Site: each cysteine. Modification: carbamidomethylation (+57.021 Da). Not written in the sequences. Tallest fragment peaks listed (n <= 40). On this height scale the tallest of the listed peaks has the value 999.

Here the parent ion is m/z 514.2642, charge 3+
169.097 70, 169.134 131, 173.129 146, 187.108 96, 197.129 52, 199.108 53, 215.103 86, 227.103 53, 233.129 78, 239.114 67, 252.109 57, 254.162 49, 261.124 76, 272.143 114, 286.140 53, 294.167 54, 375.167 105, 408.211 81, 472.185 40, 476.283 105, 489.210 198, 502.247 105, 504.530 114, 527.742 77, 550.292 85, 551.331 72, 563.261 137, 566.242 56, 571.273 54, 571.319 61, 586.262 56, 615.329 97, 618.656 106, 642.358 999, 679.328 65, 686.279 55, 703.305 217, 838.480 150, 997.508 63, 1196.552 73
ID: VDPYNNPVPRGLEA
Estimated probability: 90%
PTMs: none
Monoisotopic mass: 1539.7682 Da
Explained intensity: 45%
Bond coverage: 3 of 13
From protein: Aquaporin-3 (Aqp3, Q8R2N1)
Residues: 179-192
Taxon: Mus musculus
Neutral mass: 1539.771 Da
Peak identities:
a2: 187.108
b2: 215.103
int. PYN: 375.167
int. PYNN: 489.210
int. PYNNP: 586.262
y6: 642.358
b6-NH3: 686.279
b6: 703.305
y8: 838.480

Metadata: Proteolytic digestion was not part of the sample preparation. Instrument of acquisition: Q Exactive.